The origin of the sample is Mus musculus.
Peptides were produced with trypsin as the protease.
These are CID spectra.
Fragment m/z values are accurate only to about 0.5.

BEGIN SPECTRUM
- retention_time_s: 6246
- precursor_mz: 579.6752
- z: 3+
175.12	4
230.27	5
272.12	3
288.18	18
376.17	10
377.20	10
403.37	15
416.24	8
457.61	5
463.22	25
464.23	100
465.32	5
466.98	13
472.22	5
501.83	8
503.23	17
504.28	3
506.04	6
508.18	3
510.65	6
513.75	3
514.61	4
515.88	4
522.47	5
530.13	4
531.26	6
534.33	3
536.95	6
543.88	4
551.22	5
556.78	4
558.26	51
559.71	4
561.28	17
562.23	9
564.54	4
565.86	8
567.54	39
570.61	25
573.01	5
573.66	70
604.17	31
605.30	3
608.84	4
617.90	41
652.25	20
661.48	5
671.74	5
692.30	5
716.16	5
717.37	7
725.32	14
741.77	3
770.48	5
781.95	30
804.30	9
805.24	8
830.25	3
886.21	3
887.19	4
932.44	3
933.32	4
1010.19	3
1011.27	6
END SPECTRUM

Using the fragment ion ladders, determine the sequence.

The precursor has m/z 579.6752 and charge 3+, which gives a neutral mass of 1736.004 Da.

Starting from water plus a proton (19.018), the y series reads from the C-terminus:
y1 175.12: +156.10 = R
y2 288.18: +113.06 = L/I
y3 416.24: +128.06 = Q
y4 503.23: +86.99 = S
y5 604.17: +100.94 = T
y6 717.37: +113.20 = L/I
y7 804.30: +86.93 = S
y8 932.44: +128.14 = Q
End of the y ladder to MH+: 804.57 = a gap, not read here

The steps fix [804.57]QSLTSQLR, where a mass stands for residues that they leave open. Leu and Ile weigh the same, so both are written L.

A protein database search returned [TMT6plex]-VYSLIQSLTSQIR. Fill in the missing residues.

804.57 Da is [TMT6plex]-VYSLI, whose residues add up to 804.495.
Its calculated mass is 1736.004 Da, and the precursor gives 1736.004.

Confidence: 99%
Ions assigned: 175.12 y1, 288.18 y2, 416.24 y3, 464.23 a2, 466.98 y8(2+), 501.83 b7-H2O(2+), 503.23 y4, 504.28 y4 iso1, 551.22 a3, 558.26 b8-H2O(2+), 561.28 b3-H2O, 567.54 b8(2+), 573.66 precursor-H2O(3+), 604.17 y5, 605.30 y5 iso1, 617.90 b9(2+), 652.25 b10-H2O(2+), 661.48 b10(2+), 692.30 b4, 717.37 y6, 725.32 b11(2+), 781.95 b12(2+), 804.30 y7, 932.44 y8